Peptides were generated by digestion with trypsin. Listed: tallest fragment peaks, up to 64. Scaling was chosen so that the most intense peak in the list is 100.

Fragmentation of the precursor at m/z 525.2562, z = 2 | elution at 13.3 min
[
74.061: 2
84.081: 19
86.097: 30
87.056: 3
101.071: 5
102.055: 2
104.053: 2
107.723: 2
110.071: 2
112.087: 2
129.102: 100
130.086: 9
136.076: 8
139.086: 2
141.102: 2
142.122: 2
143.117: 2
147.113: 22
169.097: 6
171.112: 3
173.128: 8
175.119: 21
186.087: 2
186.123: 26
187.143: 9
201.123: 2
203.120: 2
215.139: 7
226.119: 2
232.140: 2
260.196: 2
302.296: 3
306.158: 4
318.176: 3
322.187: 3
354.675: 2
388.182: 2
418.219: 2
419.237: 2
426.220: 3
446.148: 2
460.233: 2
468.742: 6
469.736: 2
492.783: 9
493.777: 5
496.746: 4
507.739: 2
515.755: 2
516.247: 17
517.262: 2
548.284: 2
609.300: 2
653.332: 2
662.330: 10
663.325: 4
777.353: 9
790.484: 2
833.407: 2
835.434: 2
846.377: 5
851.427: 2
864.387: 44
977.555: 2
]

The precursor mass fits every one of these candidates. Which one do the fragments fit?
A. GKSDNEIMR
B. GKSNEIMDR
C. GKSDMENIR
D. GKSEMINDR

It is A, GKSDNEIMR.

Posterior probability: 0.99
Peak annotations: Imm-K-NH3 84.081 | Imm-L/I 86.097 | Imm-N 87.056 | Imm-E 102.055 | Imm-M 104.053 | Imm-R-NH3 112.087 | b2-NH3 169.097 | y1 175.119 | b2 186.123 | y2 306.158 | b4 388.182 | y3 419.237 | internal-SDNE 446.148 | y8^2 496.746 | precursor-H2O^2 516.247 | y4 548.284 | y5 662.330 | y6 777.353 | y7-H2O 846.377 | y7 864.387